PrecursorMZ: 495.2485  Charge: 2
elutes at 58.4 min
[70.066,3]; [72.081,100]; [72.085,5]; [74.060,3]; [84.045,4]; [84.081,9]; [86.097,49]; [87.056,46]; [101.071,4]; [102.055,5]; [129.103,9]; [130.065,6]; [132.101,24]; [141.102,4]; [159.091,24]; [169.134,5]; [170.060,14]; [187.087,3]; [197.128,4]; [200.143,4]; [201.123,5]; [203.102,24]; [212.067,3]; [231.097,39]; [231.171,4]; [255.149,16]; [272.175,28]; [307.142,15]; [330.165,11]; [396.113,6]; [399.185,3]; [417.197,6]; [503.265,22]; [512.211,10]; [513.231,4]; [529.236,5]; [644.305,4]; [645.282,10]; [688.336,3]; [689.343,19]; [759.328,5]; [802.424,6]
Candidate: TEVSNNNVL 0.99
Theoretical neutral mass: 988.4825 Da
Mass error: -0.1 ppm
Explained intensity: 59%
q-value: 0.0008
Observed mass: 988.482 Da
Peptide ends: one end was not made by the enzyme
Matched peaks:
72.081	immonium V
74.060	a(1)
84.045	immonium E-H2O
86.097	immonium L/I
87.056	immonium N
102.055	immonium E
132.101	y(1)
203.102	a(2)
231.097	b(2)
231.171	y(2)
330.165	b(3)
399.185	b(4)-H2O
417.197	b(4)
513.231	b(5)-H2O
645.282	b(6)
759.328	b(7)

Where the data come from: Digested with trypsin. Instrument for these spectra: Q Exactive Plus.